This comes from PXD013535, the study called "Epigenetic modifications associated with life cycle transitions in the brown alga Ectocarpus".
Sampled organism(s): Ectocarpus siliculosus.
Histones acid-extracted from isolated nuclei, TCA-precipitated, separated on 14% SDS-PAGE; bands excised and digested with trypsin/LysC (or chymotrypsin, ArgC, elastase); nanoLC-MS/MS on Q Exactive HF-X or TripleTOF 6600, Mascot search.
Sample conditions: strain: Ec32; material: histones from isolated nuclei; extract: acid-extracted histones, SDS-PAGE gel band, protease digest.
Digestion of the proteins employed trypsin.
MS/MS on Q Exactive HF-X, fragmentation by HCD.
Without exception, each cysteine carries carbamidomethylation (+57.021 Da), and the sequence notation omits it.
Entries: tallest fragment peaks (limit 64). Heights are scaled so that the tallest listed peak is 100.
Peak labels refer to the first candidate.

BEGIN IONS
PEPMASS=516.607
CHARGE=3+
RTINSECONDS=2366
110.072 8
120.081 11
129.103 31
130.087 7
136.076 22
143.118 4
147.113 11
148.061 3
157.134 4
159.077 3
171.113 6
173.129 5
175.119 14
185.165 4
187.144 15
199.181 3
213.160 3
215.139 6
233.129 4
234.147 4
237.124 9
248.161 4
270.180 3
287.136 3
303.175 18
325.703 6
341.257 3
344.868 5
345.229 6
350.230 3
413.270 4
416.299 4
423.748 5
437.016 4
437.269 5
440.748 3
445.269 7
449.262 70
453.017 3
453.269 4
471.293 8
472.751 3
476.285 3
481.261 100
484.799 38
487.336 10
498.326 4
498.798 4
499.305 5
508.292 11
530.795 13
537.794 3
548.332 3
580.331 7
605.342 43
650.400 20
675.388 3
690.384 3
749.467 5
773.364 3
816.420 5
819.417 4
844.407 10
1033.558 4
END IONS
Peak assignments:
m/z 136.076: immonium Y
m/z 175.119: y1
m/z 303.175: y5++
m/z 345.229: y3
m/z 508.292: y4
m/z 605.342: y5
m/z 773.364: b7
m/z 844.407: b8
What it could be: {"IKEGETDAVPYAVR": 0.90}
Formula: C68H110N18O23
Calculated mass: 1546.7991 Da
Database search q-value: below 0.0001
Measured neutral mass: 1546.799 Da